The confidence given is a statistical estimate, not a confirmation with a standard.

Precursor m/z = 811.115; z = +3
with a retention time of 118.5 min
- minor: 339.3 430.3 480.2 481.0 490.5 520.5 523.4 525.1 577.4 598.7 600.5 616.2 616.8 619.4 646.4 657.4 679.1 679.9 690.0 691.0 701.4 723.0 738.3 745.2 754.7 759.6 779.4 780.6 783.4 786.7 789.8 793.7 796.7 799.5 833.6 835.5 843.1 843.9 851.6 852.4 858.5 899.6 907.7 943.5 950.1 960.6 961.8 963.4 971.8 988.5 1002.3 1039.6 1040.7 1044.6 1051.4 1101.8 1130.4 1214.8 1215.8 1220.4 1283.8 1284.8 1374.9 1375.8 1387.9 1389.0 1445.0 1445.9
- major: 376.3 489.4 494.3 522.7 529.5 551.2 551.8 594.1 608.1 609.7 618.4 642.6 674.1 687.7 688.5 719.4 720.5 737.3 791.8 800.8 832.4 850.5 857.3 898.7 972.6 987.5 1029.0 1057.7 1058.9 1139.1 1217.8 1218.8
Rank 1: [TMT6plex]-TVFC[Carbamidomethyl]LHGGLC[Carbamidomethyl]PQLTELK[TMT6plex]
Conf.: confident, 99%
PTMs: a TMT 6/10/11-plex tag on the N-terminus, carbamidomethylation on C4, carbamidomethylation on C10 and a TMT 6/10/11-plex tag on K17
Molecular formula: C103[13C]8H181N25[15N]2O29S2
Intensity explained: 54%
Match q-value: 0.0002
Protein match: Serine/threonine-protein phosphatase PP1 isozyme 9 (PAPYR_125, A0ABQ8UUX6)
Identified fragments: 376.3 y1, 430.3 b2, 489.4 y2, 490.5 y2 isotope, 494.3 b6^2+, 529.5 y7^2+, 551.2 b8^2+, 577.4 b3, 600.5 y8-H2O^2+ or y3-H2O, 608.1 b9^2+, 609.7 y8^2+, 618.4 y3, 619.4 y3 isotope, 679.1 b10-H2O^2+, 687.7 b10^2+, 719.4 y4, 720.5 y4 isotope, 723.0 y11^2+, 737.3 b4, 738.3 b4 isotope, 800.8 b12^2+, 832.4 b5-H2O or y5, 850.5 b5, 851.6 b5 isotope, 857.3 b13^2+, 907.7 b14^2+, 960.6 y6, 961.8 y6 isotope, 987.5 b6, 988.5 b6 isotope, 1029.0 b16^2+, 1044.6 b7, 1057.7 y7, 1214.8 b9, 1217.8 y8, 1218.8 y8 isotope, 1387.9 y10, 1389.0 y10 isotope

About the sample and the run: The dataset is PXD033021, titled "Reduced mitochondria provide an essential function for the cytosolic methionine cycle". Source species: Paratrimastix pyriformis. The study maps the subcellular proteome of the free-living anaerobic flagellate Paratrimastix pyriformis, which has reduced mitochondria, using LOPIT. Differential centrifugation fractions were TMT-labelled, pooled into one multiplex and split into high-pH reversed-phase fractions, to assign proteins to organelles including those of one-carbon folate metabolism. Experimental condition: material: cells; tmt channels: differential centrifugation subcellular fractions (LOPIT). The protein sample was treated with trypsin for digestion. Instrument: Orbitrap Fusion (fragmentation by CID). Low-resolution MS/MS; allow 0.5 m/z on fragment masses.